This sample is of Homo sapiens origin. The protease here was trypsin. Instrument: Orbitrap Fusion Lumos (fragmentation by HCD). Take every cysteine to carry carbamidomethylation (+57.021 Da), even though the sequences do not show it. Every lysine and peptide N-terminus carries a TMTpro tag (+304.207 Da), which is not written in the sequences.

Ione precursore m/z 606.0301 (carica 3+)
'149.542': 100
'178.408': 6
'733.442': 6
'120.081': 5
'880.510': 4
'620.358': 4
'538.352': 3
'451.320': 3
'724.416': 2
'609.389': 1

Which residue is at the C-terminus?
The residue is lysine (K).

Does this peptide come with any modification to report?
The answer is no.

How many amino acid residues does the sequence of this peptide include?
Residues: 11.

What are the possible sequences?
  DSLIFLVDASK | firm

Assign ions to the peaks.
| m/z | ion |
|---|---|
| 733.44 | b(4) |
| 120.08 | immonium F |
| 880.51 | b(5) |
| 620.36 | b(3) |
| 538.35 | y(2) |
| 451.32 | y(1) |
| 724.42 | y(4) |
| 609.39 | y(3) |

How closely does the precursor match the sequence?
The theoretical m/z is 606.0286, which gives an error of +2.5 ppm.

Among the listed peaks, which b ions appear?
b3, b4 and b5.

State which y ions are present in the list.
y1, y2, y3 and y4.

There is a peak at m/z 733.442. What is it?
The peak at m/z 733.442 comes from b(4), that is, the first 4 residues (DSLI), charge 1+.